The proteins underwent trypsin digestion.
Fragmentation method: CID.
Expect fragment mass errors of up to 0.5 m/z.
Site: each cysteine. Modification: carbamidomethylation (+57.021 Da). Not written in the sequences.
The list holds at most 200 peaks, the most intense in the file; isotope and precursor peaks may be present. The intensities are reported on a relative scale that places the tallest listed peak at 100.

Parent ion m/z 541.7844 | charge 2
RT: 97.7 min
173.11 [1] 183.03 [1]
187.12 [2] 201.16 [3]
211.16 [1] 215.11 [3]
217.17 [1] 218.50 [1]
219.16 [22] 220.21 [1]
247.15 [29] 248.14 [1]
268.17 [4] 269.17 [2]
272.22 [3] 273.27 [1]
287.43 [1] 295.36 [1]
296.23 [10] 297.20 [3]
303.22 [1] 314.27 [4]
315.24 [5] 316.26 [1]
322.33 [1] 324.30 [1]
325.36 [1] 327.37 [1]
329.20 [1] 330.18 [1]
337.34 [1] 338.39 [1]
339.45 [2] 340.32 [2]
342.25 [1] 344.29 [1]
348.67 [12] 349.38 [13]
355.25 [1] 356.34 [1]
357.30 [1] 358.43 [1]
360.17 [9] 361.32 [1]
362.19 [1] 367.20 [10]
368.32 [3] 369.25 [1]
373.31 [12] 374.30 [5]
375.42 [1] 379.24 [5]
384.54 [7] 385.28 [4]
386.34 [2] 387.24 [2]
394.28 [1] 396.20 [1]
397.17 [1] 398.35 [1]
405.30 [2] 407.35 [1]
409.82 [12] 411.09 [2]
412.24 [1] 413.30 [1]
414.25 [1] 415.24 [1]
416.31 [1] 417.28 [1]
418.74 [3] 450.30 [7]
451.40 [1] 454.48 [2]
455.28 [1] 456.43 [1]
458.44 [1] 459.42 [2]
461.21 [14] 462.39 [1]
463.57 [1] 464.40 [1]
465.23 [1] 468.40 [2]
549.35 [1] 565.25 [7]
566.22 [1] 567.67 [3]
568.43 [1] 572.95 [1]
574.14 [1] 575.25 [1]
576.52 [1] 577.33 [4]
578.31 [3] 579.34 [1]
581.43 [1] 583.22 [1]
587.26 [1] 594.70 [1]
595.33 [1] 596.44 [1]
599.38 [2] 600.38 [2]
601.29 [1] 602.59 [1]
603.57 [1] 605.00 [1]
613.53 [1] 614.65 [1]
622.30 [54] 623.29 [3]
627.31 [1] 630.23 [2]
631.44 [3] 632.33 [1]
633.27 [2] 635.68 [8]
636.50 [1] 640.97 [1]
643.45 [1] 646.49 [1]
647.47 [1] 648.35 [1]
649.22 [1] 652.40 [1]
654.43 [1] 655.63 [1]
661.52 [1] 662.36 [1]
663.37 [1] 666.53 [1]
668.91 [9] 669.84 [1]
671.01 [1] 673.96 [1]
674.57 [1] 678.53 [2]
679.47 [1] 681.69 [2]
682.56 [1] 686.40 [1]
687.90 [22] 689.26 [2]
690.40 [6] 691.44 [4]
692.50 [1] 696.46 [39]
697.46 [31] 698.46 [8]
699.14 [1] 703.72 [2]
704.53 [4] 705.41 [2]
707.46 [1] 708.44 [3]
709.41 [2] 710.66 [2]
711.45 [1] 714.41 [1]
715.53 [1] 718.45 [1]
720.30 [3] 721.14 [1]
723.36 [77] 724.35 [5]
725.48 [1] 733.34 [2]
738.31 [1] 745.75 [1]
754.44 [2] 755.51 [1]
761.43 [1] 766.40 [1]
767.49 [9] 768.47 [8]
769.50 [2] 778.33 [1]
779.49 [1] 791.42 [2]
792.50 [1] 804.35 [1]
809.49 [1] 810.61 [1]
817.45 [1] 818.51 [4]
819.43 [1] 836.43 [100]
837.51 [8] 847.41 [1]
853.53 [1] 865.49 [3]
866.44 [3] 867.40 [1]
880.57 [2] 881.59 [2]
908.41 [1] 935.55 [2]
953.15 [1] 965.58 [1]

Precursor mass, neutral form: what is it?
Neutral mass = 2 × (m/z − 1.00728) = 1081.554 Da.

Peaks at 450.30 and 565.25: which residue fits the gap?
Measured gap 114.95 versus residue mass 115.03: a match to aspartate (D).

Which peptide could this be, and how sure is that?
FVITGDAGFR
Confidence: very strong

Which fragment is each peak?
y_3 at 379.24, y_4 at 450.30, y_5 at 565.25, y_6 at 622.30, y_7 at 723.36, y_8 at 836.43, y_8++ at 418.74, y_9++ at 468.40, b_2 at 247.15, b_3 at 360.17, b_4 at 461.21, b_6 at 633.27, y_8-H2O at 818.51, y_8-H2O++ at 409.82, a_2 at 219.16, b_3 M+1 at 361.32, y_4 M+1 at 451.40, b_4 M+1 at 462.39, y_5 M+1 at 566.22, y_6 M+1 at 623.29, y_7 M+1 at 724.35, y_8-H2O M+1 at 819.43, y_8 M+1 at 837.51

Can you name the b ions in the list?
b2, b3, b4 and b6.

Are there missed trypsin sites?
It has none.

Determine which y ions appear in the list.
y3, y4, y5, y6, y7, y8 and y9.